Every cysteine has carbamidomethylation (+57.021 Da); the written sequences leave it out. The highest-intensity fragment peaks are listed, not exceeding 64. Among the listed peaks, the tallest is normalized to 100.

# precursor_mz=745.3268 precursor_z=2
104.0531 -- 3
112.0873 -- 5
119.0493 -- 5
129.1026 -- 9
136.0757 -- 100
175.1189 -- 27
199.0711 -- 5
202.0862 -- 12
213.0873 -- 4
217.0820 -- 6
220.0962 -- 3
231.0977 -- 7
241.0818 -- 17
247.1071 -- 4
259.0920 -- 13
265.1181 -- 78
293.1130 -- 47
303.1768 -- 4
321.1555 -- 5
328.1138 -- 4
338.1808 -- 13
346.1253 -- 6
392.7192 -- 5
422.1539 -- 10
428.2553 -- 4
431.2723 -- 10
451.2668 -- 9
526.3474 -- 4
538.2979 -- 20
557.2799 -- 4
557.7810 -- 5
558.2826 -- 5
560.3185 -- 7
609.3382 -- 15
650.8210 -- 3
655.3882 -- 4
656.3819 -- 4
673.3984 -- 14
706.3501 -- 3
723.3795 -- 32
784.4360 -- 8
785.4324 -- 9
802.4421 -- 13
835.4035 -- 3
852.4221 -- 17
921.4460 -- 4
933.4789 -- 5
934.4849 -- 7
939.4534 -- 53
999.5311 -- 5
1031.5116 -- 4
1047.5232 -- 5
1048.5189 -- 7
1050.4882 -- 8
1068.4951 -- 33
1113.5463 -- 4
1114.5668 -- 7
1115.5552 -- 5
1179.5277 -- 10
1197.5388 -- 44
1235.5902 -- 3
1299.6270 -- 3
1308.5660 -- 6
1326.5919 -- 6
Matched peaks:
  136.0757 immonium Y
  265.1181 a2
  939.4534 y8
  293.1130 b2
  1197.5388 y10
  1068.4951 y9
  723.3795 y6
  175.1189 y1
  538.2979 y4
  852.4221 y7
  241.0818 int(EE-18)
  609.3382 y5
  338.1808 y2
  259.0920 int(EE)
  1179.5277 y10-18
  422.1539 b3
  451.2668 y3
  1050.4882 y9-18
  231.0977 int(EE-28)
  1326.5919 y11
  217.0820 int(ES)
  346.1253 int(EES)
  1308.5660 y11-18
  321.1555 y2-17
  199.0711 int(ES-18)
  112.0873 immonium R-17
  328.1138 int(EES-18)
  921.4460 y8-18
  706.3501 y6-17
Call: YEEESENASLYR
Probability: 0.99
Precursor mass error: +1.5 ppm; Share of listed intensity explained: 75%; Cleavages seen: 11 of 11; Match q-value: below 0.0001; Stretches of unproven order: none

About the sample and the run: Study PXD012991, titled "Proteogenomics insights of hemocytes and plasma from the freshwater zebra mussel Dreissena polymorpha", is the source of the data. Species sampled: Dreissena polymorpha. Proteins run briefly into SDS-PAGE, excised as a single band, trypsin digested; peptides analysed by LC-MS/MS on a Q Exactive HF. Peptides were produced with trypsin as the protease.